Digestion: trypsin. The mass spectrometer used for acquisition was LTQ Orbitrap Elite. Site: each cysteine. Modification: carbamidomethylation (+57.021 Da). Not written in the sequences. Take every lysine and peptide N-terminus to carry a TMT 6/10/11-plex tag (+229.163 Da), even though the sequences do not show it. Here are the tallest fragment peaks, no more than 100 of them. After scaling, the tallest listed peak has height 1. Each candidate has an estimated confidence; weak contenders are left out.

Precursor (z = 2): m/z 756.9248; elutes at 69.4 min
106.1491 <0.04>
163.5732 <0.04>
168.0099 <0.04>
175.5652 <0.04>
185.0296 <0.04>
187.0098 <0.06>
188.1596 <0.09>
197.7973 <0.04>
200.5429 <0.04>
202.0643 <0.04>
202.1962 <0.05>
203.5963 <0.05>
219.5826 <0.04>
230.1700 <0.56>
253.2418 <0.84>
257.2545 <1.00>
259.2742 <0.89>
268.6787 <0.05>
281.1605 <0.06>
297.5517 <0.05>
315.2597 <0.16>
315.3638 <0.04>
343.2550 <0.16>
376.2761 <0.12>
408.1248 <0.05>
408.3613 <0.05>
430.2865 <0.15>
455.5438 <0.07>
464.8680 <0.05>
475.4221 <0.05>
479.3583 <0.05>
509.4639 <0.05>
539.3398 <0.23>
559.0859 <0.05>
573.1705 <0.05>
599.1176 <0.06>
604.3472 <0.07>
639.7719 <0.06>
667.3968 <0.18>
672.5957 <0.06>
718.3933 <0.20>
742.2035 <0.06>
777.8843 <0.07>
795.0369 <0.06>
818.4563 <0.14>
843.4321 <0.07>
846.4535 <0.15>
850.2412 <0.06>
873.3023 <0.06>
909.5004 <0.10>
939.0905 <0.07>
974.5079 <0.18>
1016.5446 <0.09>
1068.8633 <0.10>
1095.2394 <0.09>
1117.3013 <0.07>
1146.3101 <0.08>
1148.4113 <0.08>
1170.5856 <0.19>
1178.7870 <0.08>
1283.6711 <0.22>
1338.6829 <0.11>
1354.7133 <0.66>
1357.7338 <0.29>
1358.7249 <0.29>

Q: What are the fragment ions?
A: 376.2761 -> y1; 539.3398 -> y2; 667.3968 -> y3; 909.5004 -> y5; 1170.5856 -> y8; 343.2550 -> b1; 430.2865 -> b2; 604.3472 -> b4; 718.3933 -> b5; 846.4535 -> b6; 974.5079 -> b7; 315.2597 -> a1; 818.4563 -> a6; 230.1700 -> whole tag

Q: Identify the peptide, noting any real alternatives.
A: LSSSNQQYK (99%)

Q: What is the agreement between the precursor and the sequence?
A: m/z calculated: 756.9248. Resulting error: +0.1 ppm.

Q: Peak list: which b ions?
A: b1, b2, b4, b5, b6 and b7.

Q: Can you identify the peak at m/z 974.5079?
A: That's b7 at m/z 974.5079, in other words the first 7 residues (LSSSNQQ), charge 1+.